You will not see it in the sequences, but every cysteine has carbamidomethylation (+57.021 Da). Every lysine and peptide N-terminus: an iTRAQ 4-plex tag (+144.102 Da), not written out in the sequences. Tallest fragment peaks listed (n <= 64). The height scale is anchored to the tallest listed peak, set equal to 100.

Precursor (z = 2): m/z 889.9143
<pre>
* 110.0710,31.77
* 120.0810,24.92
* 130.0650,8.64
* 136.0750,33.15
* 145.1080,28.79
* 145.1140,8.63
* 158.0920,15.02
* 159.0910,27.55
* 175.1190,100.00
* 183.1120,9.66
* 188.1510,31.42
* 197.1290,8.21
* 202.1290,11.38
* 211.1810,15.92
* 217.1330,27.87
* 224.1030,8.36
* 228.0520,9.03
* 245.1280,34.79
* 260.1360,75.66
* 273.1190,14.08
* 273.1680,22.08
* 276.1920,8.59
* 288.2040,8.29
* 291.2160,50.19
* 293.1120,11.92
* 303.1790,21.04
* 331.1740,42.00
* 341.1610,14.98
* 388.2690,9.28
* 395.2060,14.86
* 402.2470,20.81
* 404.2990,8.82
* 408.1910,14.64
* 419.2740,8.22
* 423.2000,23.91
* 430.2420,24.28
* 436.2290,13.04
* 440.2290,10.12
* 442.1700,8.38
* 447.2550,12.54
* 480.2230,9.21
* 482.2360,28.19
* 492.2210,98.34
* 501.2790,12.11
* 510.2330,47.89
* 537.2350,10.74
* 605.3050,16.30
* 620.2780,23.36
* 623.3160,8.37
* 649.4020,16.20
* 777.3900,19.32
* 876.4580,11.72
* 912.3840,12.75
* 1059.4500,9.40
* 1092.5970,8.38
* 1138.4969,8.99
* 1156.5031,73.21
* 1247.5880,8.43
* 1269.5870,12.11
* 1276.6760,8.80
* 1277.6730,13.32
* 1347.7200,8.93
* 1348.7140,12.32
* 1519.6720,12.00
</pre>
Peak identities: {"175.1190": "y1 +R", "620.2780": "y5", "912.3840": "y7 +YE", "1059.4500": "y8 +F", "1156.5031": "y9 +P", "1269.5870": "y10 +L", "1519.6720": "y12 +YS", "260.1360": "b1 +D", "423.2000": "b2 +Y", "510.2330": "b3 +S", "623.3160": "b4 +L", "158.0920": "y1-NH3", "273.1190": "y2-NH3", "1138.4969": "y9-H2O", "492.2210": "b3-H2O", "605.3050": "b4-H2O", "395.2060": "a2", "482.2360": "a3", "217.1330": "int PF-CO", "245.1280": "int PF", "293.1120": "int YE", "408.1910": "int PFY", "537.2350": "int PFYE", "120.0810": "immonium F", "136.0750": "immonium Y", "159.0910": "immonium W", "145.1080": "whole tag"}
ID: DYSLPFYESGWDR
Certainty: high
Formula: C80[13C]3H111N18[15N]O25 | Calculated monoisotopic mass: 1777.8070 Da | Bond coverage: 8 of 12 | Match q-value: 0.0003 | Protein's organism: Mus musculus | Observed mass: 1777.814 Da

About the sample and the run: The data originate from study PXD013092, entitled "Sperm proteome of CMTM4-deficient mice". This sample is of Mus musculus origin. Conditions of this sample: material: sperm; itraq mix: Cmtm4 knockout and wild type. The digestion used trypsin. The experiment used Q Exactive as its mass spectrometer.